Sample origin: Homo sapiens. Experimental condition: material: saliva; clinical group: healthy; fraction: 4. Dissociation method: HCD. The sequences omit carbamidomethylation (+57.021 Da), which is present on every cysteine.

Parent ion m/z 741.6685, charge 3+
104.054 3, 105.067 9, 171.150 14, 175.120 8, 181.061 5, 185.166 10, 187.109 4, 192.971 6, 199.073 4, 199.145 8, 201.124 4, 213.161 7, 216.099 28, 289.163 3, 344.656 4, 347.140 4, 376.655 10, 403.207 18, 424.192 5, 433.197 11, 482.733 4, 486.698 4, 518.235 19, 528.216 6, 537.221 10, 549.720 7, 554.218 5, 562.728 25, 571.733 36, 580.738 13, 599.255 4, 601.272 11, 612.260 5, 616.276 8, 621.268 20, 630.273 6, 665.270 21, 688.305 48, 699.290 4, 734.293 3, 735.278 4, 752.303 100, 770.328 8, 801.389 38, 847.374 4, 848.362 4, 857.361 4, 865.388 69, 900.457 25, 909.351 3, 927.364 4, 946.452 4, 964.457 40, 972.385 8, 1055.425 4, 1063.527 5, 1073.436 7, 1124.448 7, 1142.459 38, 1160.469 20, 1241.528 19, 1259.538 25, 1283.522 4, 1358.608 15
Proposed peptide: SQMQSHASDTSVVLSM[+15.9949]DNNR - almost certain
Modifications: oxidation on M16
Calculated mass: 2221.9692 Da
Precursor mass error: +6.5 ppm
Share of listed intensity explained: 90%
Cleavages seen: 16 of 19
Protein's organism: Homo sapiens
Measured neutral mass: 2221.984 Da
What each peak is:
104.054 3 [imm. M], 105.067 9 [n/a], 171.150 14 [int(VV-CO)], 175.120 8 [y1], 181.061 5 [n/a], 185.166 10 [int(VL-CO)], 187.109 4 [int(SV)], 192.971 6 [n/a], 199.073 4 [b2-NH3], 199.145 8 [int(VV)], 201.124 4 [int(LS)], 213.161 7 [int(VL)], 216.099 28 [b2], 289.163 3 [y2], 344.656 4 [y6-CH4SO++], 347.140 4 [b3], 376.655 10 [y6++], 403.207 18 [y3], 424.192 5 [y7-H2O++], 433.197 11 [y7++], 482.733 4 [y8++], 486.698 4 [b9++], 518.235 19 [y4], 528.216 6 [b10-H2O++], 537.221 10 [b10++], 549.720 7 [n/a], 554.218 5 [n/a], 562.728 25 [n/a], 571.733 36 [b11-H2O++], 580.738 13 [b11++], 599.255 4 [n/a], 601.272 11 [y5-CH4SO], 612.260 5 [n/a], 616.276 8 [n/a], 621.268 20 [b12-H2O++], 630.273 6 [b12++], 665.270 21 [y5], 688.305 48 [y6-CH4SO], 699.290 4 [b6], 734.293 3 [y6-H2O], 735.278 4 [y6-NH3], 752.303 100 [y6], 770.328 8 [b7], 801.389 38 [y7-CH4SO], 847.374 4 [y7-H2O], 848.362 4 [y7-NH3], 857.361 4 [b8], 865.388 69 [y7], 900.457 25 [y8-CH4SO], 909.351 3 [n/a], 927.364 4 [n/a], 946.452 4 [y8-H2O], 964.457 40 [y8], 972.385 8 [b9], 1055.425 4 [b10-H2O], 1063.527 5 [y9], 1073.436 7 [b10], 1124.448 7 [n/a], 1142.459 38 [b11-H2O], 1160.469 20 [b11], 1241.528 19 [b12-H2O], 1259.538 25 [b12], 1283.522 4 [n/a], 1358.608 15 [b13]